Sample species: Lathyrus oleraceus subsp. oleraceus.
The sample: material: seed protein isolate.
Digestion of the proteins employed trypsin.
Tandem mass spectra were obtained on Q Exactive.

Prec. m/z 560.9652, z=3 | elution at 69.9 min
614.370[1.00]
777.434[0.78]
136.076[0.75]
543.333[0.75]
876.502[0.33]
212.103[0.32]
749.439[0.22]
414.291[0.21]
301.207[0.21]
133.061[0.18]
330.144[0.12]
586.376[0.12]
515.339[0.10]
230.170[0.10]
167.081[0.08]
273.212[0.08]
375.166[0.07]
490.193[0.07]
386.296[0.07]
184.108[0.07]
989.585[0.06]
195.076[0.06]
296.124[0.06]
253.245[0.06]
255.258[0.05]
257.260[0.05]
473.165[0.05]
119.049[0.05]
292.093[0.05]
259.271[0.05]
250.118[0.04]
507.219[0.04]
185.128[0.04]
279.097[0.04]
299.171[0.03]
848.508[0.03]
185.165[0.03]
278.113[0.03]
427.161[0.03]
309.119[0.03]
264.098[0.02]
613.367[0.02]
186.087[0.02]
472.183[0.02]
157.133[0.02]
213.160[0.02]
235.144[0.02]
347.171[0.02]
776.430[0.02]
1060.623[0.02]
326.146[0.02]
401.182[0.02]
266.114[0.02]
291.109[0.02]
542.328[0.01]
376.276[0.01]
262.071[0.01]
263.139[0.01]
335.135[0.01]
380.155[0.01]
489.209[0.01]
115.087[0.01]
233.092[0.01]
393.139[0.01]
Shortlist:
#1 (tmt)-AIEAYVLANPNYN, 99%
Modified residues: a TMT 6/10/11-plex tag on the N-terminus
Precursor mass error: +0.9 ppm
Share of listed intensity explained: 86%
Backbone bonds with an ion: 11 of 12
Annotated peaks:
  133.061 y1
  136.076 immonium Y
  157.133 int. LA-28
  184.108 int. NP-28
  185.128 int. LA
  185.165 int. VL-28
  186.087 int. AN
  212.103 int. NP
  213.160 int. VL
  230.170 cleaved tag
  235.144 int. YV-28
  263.139 int. YV
  273.212 a1
  278.113 y2-18
  279.097 y2-17
  296.124 y2
  299.171 int. LAN
  301.207 b1
  326.146 int. NPN
  375.166 int. PNY
  386.296 a2
  393.139 y3-17
  414.291 b2
  489.209 y4-18
  490.193 y4-17
  507.219 y4
  515.339 a3
  543.333 b3
  586.376 a4
  614.370 b4
  749.439 a5
  777.434 b5
  848.508 a6
  876.502 b6
  989.585 b7
  1060.623 b8